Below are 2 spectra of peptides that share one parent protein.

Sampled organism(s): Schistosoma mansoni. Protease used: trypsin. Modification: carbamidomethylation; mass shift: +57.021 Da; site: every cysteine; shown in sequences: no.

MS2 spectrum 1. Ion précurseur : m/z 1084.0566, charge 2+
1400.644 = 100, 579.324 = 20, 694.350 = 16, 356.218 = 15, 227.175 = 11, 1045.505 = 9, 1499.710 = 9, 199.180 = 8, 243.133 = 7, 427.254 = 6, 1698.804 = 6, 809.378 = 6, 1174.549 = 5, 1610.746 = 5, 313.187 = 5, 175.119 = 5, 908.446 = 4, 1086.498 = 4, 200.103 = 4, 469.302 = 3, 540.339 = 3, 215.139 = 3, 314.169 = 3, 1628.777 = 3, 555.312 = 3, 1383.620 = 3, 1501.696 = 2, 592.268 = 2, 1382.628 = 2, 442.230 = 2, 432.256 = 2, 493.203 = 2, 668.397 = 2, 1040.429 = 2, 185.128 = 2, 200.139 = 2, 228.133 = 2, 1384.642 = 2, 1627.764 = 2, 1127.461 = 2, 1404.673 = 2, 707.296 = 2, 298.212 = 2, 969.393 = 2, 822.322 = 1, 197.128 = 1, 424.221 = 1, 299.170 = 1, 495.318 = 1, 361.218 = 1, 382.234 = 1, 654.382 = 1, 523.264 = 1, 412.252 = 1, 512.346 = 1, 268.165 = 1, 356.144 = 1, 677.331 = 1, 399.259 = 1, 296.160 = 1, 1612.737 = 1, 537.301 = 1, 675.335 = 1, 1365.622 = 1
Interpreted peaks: 175.12 (y1 +R); 361.22 (y3 +SV); 432.26 (y4 +A); 579.32 (y5 +F); 694.35 (y6 +D); 809.38 (y7 +D); 908.45 (y8 +V); 1045.51 (y9 +H); 1174.55 (y10 +E); 1400.64 (y12 +PE); 1499.71 (y13 +V); 1627.76 (y14 +Q); 1698.80 (y15 +A); 227.18 (b2 +LL); 356.22 (b3 +E); 469.30 (b4 +L); 540.34 (b5 +A); 668.40 (b6 +Q); 677.33 (y6-NH3); 1382.63 (y12-H2O); 1383.62 (y12-NH3); 1610.75 (y14-NH3); 199.18 (a2); 512.35 (a5); 185.13 (int LA); 197.13 (int VP); 200.10 (int AQ); 200.14 (int QV-CO); 215.14 (int LE-CO); 228.13 (int QV); 243.13 (int LE); 296.16 (int ELA-H2O); 299.17 (int AQV); 313.19 (int LAQ); 314.17 (int ELA); 356.14 (int PEE); 412.25 (int LAQV); 427.25 (int LELA); 442.23 (int ELAQ); 493.20 (int PEEH); 592.27 (int PEEHV); 707.30 (int PEEHVD); 1628.78 (y14 M+1)
Peptide candidates:
#1 LLELAQVPEEHVDDFASVR [99%]

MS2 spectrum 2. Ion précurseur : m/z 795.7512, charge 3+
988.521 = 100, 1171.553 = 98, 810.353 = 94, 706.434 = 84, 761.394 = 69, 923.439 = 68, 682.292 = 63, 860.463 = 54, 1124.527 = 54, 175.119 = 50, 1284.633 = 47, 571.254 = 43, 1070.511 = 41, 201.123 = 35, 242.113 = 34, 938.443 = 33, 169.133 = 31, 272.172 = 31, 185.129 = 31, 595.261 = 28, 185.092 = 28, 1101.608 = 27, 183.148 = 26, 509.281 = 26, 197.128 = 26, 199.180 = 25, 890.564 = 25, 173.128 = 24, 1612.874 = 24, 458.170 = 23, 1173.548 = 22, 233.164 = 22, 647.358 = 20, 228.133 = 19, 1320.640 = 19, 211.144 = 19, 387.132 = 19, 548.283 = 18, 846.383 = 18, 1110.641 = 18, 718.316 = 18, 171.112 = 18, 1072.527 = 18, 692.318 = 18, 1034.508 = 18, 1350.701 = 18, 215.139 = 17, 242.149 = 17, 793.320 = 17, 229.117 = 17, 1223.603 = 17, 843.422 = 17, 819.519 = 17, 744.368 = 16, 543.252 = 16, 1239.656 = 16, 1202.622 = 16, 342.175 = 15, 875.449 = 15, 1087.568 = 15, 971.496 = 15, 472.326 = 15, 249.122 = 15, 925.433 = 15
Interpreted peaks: 175.12 (y1 +R); 272.17 (y2 +P); 595.26 (y4 +CY); 682.29 (y5 +S); 810.35 (y6 +Q); 923.44 (y7 +L); 1070.51 (y8 +F); 1171.55 (y9 +T); 1284.63 (y10 +L); 548.28 (b4); 647.36 (b5 +V); 761.39 (b6 +N); 860.46 (b7 +V); 988.52 (b8 +Q); 1101.61 (b9 +I); 793.32 (y6-NH3); 744.37 (b6-NH3); 971.50 (b8-NH3); 197.13 (int LT-H2O); 215.14 (int LT); 228.13 (int QV); 242.15 (int QI); 249.12 (int TF); 342.18 (int QVN)
Peptide candidates:
#1 KYQQVNVQILTFLQSCYPR [99%]

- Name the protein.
  UTP--glucose-1-phosphate uridylyltransferase (A0A3Q0KM39).

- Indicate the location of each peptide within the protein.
  KYQQVNVQILTFLQSCYPR (168-186), LLELAQVPEEHVDDFASVR (310-328).

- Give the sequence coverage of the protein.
  Sequence coverage: 38/514 residues, 7%.